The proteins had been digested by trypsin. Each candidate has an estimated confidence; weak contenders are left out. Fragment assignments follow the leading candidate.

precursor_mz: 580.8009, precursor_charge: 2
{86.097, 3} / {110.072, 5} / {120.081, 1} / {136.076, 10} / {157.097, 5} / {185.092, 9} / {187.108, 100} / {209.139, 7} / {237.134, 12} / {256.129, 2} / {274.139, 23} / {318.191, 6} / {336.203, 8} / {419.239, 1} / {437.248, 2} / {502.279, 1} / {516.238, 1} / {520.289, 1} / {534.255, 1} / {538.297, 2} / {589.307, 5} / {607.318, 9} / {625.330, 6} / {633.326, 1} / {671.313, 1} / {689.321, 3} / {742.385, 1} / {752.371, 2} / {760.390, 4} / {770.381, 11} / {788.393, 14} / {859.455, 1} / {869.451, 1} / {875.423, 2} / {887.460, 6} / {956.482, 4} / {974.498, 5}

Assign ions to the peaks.
187.108 is y2, 274.139 is y3, 788.393 is b7, 237.134 is b2, 770.381 is b7-H2O, 136.076 is imm Y, 607.318 is b6-H2O, 185.092 is internal SP, 336.203 is b3, 209.139 is a2, 625.330 is b6, 887.460 is b8, 318.191 is b3-H2O, 157.097 is internal SP-CO, 974.498 is b9, 110.072 is imm H, 956.482 is b9-H2O, 538.297 is b5, 437.248 is b4, 256.129 is y3-H2O, 419.239 is b4-H2O, 520.289 is b5-H2O, 869.451 is b8-H2O

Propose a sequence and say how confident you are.
HVVTTSYVSPA
Confidence in the match: 99%

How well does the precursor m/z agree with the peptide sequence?
Calc. m/z 580.8009, error -0.1 ppm.

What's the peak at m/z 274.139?
Identity of m/z 274.139: y3 - the last 3 residues (SPA), charge 1+.